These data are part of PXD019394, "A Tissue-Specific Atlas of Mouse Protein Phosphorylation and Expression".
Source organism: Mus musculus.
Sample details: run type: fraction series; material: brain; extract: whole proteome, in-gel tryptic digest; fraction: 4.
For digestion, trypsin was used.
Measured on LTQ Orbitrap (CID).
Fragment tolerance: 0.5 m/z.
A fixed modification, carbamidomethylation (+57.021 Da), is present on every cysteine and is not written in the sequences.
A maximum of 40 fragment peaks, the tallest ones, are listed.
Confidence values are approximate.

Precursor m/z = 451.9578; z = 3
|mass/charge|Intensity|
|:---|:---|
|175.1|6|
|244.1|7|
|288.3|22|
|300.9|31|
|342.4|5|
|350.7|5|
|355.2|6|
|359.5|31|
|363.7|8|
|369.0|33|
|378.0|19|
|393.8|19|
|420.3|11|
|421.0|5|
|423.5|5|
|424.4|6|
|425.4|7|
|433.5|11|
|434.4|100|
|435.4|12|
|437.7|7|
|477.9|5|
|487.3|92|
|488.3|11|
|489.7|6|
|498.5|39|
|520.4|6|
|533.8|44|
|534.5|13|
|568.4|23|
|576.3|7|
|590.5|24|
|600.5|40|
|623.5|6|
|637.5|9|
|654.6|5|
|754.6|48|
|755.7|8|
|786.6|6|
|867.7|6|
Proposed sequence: KNVLISVLQAIR
Probability correct: 0.99
Molecular formula: C61H112N18O16
Calculated mass: 1352.8504 Da
Matched intensity: 83%
Source protein: Cytoplasmic FMR1-interacting protein 2 (Cyfip2, Q5SQX6)
Protein's organism: Mus musculus
Observed mass: 1352.852 Da
Order not fixed by the main ion series: K1-I5, S6-V7
Peak identities: y1 = 175.1, y2 = 288.3, y3 = 359.5, y4 = 487.3, y4(2+) = 244.1, y5 = 600.5, y5(2+) = 300.9, y7 = 786.6, y7(2+) = 393.8, b5 = 568.4, b7 = 754.6, b7(2+) = 378.0, b8 = 867.7, b8(2+) = 434.4, b9(2+) = 498.5, b10(2+) = 533.8, b11(2+) = 590.5, b6-18 = 637.5, b7-18(2+) = 369.0, b8-18(2+) = 425.4, y4 isotope = 488.3, b7 isotope = 755.7